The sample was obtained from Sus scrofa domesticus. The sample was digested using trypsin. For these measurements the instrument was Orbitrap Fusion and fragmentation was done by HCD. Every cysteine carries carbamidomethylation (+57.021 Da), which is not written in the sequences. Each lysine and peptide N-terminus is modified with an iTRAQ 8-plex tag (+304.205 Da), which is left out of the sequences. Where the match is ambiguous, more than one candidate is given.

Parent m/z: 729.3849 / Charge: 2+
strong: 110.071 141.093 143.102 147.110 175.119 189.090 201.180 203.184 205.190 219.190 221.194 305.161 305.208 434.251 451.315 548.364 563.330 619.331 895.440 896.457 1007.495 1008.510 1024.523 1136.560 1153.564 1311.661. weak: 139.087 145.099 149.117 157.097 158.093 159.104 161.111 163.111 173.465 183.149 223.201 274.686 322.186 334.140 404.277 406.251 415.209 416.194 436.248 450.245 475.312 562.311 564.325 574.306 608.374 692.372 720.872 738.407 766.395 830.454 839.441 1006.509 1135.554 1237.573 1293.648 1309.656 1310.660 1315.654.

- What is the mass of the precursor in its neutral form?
  Multiplying (m/z − 1.00728) by 2 gives a neutral mass of 1456.755 Da.

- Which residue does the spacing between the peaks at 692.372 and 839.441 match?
  Here the gap is 147.069, a match for phenylalanine (F) with its residue mass of 147.068.

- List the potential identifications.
  EQGFELQFR (near certain)

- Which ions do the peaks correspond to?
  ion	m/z
b1	434.251
y1	175.119
y7	896.457
y8	1024.523
y4	563.330
b5	895.440
y8-NH3	1007.495
b3	619.331
y2-NH3	305.161
y1-NH3	158.093
b2	562.311
y2	322.186
b4	766.395
y5	692.372
a4	738.407
y8-H2O	1006.509
internal GFE	334.140
y6	839.441
y3	450.245
prec-NH3++	720.872

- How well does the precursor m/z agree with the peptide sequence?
  Theoretical m/z = 729.3881, thus error = -4.4 ppm.

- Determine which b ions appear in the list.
  b1, b2, b3, b4 and b5.

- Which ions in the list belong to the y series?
  y1, y2, y3, y4, y5, y6, y7 and y8.